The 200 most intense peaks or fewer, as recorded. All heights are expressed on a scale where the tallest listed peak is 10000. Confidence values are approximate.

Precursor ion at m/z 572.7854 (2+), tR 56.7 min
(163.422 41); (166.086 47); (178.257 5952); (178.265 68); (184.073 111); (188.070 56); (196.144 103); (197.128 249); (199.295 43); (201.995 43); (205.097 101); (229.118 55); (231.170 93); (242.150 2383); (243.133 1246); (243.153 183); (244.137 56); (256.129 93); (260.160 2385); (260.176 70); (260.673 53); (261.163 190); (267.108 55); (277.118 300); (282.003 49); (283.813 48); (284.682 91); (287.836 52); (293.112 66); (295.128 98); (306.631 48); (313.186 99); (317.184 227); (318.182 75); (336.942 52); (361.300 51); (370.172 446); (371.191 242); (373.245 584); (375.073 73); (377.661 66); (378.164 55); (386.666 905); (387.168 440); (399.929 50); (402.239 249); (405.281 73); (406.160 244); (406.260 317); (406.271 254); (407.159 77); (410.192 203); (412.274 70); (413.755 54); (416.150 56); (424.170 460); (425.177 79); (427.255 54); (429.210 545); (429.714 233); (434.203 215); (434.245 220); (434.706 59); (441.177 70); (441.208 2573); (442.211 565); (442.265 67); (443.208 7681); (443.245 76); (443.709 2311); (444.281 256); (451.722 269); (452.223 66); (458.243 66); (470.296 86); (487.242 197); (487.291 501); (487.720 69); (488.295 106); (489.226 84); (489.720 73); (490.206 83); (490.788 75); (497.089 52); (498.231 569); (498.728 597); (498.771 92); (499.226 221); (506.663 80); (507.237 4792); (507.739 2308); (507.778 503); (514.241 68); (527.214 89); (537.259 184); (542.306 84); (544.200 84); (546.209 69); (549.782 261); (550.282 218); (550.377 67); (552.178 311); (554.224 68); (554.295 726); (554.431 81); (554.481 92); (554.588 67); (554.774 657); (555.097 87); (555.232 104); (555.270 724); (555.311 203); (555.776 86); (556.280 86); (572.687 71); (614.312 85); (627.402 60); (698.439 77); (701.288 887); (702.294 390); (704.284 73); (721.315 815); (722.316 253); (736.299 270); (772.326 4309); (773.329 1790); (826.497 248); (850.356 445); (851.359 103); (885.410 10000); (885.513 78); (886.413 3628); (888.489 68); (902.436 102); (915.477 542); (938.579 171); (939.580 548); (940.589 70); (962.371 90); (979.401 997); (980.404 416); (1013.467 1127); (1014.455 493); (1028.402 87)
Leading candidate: HEGTFEAIQL (prob. 0.90)
Elemental formula: C51H77N13O17; Precursor mass error: +0.2 ppm; Bond coverage: 5 of 9; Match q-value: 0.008; Protein: Collagen alpha-2(VI) chain (COL6A2, P12110); Neutral mass: 1143.556 Da; Residues whose order the peaks leave open: H1-E2, G3-E6
Marked peaks:
242.150  y2-H2O
243.133  y2-NH3
243.153  y2-H2O 13C
244.137  y2-NH3 13C
260.160  y2
261.163  y2 13C
267.108  b2
277.118  internal FE
313.186  internal AIQ
373.245  y3
377.661  b7-H2O^2
378.164  internal TFE
386.666  b7^2
387.168  b7^2 13C
427.255  y4-NH3
434.203  b8-H2O^2
434.706  b8-H2O^2 13C
443.208  b8^2
443.709  b8^2 13C
444.281  y4
498.231  b9-H2O^2
498.728  b9-NH3^2
499.226  b9-NH3^2 13C
507.237  b9^2
507.739  b9^2 13C
555.311  y5-H2O
701.288  b6
702.294  b6 13C
772.326  b7
773.329  b7 13C
885.410  b8
886.413  b8 13C
1013.467  b9

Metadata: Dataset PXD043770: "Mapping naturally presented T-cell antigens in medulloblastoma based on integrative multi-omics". Sample: Homo sapiens. The sample: material: brain tumor tissue; clinical group: medulloblastoma; extract: HLA class I immunoprecipitation (W6/32). The peptides were not produced by a protease digestion step. Instrument used: Orbitrap Fusion Lumos. Fragmentation used: CID.